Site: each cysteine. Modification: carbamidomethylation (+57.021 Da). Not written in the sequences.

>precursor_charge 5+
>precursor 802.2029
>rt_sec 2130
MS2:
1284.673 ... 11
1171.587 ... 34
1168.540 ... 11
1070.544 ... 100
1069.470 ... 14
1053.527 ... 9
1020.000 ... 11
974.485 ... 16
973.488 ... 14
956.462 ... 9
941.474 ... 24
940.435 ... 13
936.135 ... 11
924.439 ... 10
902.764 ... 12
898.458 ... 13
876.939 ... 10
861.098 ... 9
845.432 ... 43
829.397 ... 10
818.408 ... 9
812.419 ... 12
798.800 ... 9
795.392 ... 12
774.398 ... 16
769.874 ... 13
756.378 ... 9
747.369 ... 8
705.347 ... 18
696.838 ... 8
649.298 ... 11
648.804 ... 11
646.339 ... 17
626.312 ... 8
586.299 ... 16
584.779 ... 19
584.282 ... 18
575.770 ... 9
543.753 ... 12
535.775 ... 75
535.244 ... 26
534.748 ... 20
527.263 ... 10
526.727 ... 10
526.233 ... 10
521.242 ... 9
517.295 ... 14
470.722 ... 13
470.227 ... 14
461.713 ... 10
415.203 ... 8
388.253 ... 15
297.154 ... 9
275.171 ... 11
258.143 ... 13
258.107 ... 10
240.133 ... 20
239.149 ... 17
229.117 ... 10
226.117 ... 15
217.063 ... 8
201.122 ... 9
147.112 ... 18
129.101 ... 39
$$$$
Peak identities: y(1) (147.112); y(2) (275.171); y(3) (388.253); y(4) (517.295); y(5) (646.339); y(6) (774.398); y(7) (845.432); y(8) (973.488); y(9) (1070.544); y(9)^2+ (535.775); y(10) (1171.587); y(10)^2+ (586.299); y(11) (1284.673); y(18)^2+ (1020.000); y(24)^3+ (898.458); y(25)^3+ (941.474); y(26)^3+ (974.485); b(7) (829.397); b(7)^2+ (415.203); b(9)^2+ (543.753); b(18)^2+ (1053.527); y(1)-H2O (129.101); y(2)-NH3 (258.143); y(6)-H2O (756.378); y(8)-NH3 (956.462); y(9)-NH3^2+ (527.263); b(2)-H2O (239.149); b(2)-NH3 (240.133); b(5)-NH3 (626.312); b(8)-NH3 (940.435); b(8)-H2O^2+ (470.227); b(8)-NH3^2+ (470.722); b(9)-NH3 (1069.470); b(9)-H2O^2+ (534.748); b(9)-NH3^2+ (535.244); b(10)-NH3 (1168.540); b(10)-H2O^2+ (584.282); b(10)-NH3^2+ (584.779); b(11)-H2O^2+ (648.804); b(11)-NH3^2+ (649.298); b(12)-H2O^2+ (705.347); b(13)-NH3^2+ (769.874); prec-NH3^5+ (798.800); EV-CO internal (201.122); PQ internal (226.117); EV internal (229.117); QE internal (258.107); PQA internal (297.154)
Suggested sequence: QKEKEDAQEVELQEGKVHSESDKAITPQAQEELQK
Confidence in the match: 0.99
Mods: none
Elemental formula: C168H276N48O65
Calculated monoisotopic mass: 4005.9767 Da
Matched intensity: 85%
Cleavages seen: 17 of 34
Source protein: A-kinase anchor protein 12 (AKAP12, Q02952)
Protein positions: 1735-1769
Precursor neutral mass: 4005.978 Da
Stretches of unproven order: Q1-A7, Q8-E9, L12-V17, S19-A24

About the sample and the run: Source species: Homo sapiens. Recorded for this sample: clinical group: histologically normal; time: fetal; material: liver; extract: basic reversed-phase peptide fractionation; method: basic reversed-phase fractionation, LTQ Orbitrap Elite; fraction: 03. The protein sample was treated with trypsin for digestion. Dissociation method: HCD.